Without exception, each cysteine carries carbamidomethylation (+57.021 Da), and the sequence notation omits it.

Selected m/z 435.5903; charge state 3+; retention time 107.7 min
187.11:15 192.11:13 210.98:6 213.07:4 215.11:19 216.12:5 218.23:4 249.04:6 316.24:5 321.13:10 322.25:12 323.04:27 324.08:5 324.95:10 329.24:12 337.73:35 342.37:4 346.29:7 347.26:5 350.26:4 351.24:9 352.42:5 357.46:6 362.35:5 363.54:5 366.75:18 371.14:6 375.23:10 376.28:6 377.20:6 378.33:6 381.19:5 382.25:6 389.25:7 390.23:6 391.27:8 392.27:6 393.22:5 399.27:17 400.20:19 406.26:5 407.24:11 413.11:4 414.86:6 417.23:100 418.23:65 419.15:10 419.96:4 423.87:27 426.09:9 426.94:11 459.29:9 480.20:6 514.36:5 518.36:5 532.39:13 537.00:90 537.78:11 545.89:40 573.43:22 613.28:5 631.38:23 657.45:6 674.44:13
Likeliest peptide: TLFLGVTNLQAK (0.99)
Modifications: none
Mass error: -0.7 ppm
Matched intensity: 40%
Backbone bonds with an ion: 8 of 11
Order not fixed by the main ion series: T1-L2, L4-G5, A11-K12
Ions assigned: 187.11 = a2; 215.11 = b2; 218.23 = y2; 316.24 = b6²⁺; 337.73 = y6²⁺; 346.29 = y3; 362.35 = b3; 366.75 = b7²⁺; 423.87 = b8²⁺; 459.29 = y4; 514.36 = b5-H2O; 532.39 = b5; 537.00 = y10-H2O²⁺; 545.89 = y10²⁺; 573.43 = y5; 631.38 = b6; 674.44 = y6

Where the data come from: The sample originates from Homo sapiens. Experimental condition: material: carotid atherosclerotic plaque tissue; clinical group: carotid atherosclerosis; method: SDS-PAGE in-gel tryptic digest, label-free LC-MS/MS; fraction: gel band 2. Peptides were generated by digestion with trypsin. Fragmentation used: CID. Expect fragment mass errors of up to 0.5 m/z.